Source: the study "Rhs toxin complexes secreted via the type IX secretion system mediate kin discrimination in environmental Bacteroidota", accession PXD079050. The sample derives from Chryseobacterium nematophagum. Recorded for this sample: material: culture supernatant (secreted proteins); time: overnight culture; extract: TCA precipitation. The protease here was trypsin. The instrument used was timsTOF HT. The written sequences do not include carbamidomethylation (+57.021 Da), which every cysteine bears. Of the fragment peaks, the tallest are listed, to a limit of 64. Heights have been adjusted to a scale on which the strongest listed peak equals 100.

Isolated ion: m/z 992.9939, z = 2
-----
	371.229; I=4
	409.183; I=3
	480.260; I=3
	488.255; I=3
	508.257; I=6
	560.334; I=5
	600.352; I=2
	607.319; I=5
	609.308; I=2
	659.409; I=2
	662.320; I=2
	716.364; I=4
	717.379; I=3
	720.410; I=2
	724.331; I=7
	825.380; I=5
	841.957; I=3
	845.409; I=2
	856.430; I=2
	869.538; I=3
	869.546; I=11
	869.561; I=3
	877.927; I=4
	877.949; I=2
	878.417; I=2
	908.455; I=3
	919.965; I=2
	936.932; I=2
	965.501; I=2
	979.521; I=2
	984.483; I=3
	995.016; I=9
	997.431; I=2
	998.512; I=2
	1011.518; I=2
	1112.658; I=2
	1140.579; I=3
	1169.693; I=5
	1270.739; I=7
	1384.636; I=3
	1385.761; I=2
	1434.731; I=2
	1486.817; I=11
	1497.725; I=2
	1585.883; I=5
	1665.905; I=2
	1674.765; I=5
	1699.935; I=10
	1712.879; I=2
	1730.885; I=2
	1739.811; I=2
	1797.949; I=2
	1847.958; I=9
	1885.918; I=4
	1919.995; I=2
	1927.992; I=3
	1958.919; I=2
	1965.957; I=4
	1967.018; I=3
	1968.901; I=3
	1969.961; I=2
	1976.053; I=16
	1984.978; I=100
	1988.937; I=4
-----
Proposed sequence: VMKEIDEEYQLGLFDR
ID confidence: 0.90
Modified residues: none; Calculated mass: 1983.9612 Da; Precursor mass error: +6.1 ppm; Cleavages seen: 9 of 15; Protein match: ABC transporter ATPase (D1632_01070, A0A3M7LET6); Protein's organism: Chryseobacterium nematophagum; Observed mass: 1983.973 Da
Peak annotations: 607.32 is y5+, 720.41 is y6+, 1011.52 is y8+, 1140.58 is y9+, 1384.64 is y11+, 1497.73 is y12+, 877.93 is y14++, 1885.92 is y15+, 488.26 is b4+, 716.36 is b6+, 845.41 is b7+, 984.48 is parent-NH3++, 1984.98 is parent+